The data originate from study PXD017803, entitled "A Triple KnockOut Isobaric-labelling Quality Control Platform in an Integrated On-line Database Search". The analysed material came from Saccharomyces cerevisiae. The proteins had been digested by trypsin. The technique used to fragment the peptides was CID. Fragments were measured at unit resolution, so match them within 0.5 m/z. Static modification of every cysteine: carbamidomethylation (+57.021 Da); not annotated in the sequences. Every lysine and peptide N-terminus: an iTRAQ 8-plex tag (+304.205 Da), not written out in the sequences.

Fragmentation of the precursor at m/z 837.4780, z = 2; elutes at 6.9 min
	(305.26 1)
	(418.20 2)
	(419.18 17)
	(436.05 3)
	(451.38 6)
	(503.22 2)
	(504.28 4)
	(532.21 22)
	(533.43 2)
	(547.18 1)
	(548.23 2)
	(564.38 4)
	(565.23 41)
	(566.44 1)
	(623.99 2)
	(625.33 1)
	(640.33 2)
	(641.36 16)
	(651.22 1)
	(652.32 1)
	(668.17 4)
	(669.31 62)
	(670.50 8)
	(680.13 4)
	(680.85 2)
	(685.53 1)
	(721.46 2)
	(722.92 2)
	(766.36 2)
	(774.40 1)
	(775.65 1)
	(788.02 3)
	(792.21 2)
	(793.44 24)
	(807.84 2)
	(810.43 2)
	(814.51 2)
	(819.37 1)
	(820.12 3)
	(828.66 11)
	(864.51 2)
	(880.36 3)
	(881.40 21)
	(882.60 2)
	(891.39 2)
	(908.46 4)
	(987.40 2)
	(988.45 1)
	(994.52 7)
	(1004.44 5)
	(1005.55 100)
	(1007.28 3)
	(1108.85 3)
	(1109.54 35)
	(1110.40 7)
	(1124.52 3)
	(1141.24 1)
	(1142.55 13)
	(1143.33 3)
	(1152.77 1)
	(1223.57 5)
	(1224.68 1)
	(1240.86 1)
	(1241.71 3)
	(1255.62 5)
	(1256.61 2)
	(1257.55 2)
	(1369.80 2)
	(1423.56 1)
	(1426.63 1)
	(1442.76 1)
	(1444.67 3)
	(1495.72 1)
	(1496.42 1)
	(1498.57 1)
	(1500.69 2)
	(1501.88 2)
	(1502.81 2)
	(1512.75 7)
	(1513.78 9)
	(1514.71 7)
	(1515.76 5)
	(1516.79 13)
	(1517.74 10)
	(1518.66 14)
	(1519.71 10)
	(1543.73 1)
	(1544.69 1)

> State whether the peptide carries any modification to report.
No, there is none to report.

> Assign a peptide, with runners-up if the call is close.
NLHPDIDNK [high, 99%]

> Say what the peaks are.
- y6, 1005.55
- b3, 669.31
- y2, 565.23
- b7, 1109.54
- y4, 793.44
- b2, 532.21
- b5, 881.40
- b1, 419.18
- a3, 641.36
- y7, 1142.55
- prec-H2O^2, 828.66
- b3 M+1, 670.50
- b6, 994.52
- b7 M+1, 1110.40
- y1, 451.38
- b8, 1223.57
- y8, 1255.62
- a2, 504.28
- y5, 908.46
- y7-H2O, 1124.52
- y6-H2O, 987.40
- y8 M+1, 1256.61
- b8 M+1, 1224.68

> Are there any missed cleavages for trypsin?
None present.

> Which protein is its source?
Polyadenylate-binding protein, cytoplasmic and nuclear (PAB1, P04147), residues 132 to 140.

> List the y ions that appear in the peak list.
y1, y2, y4, y5, y6, y7 and y8.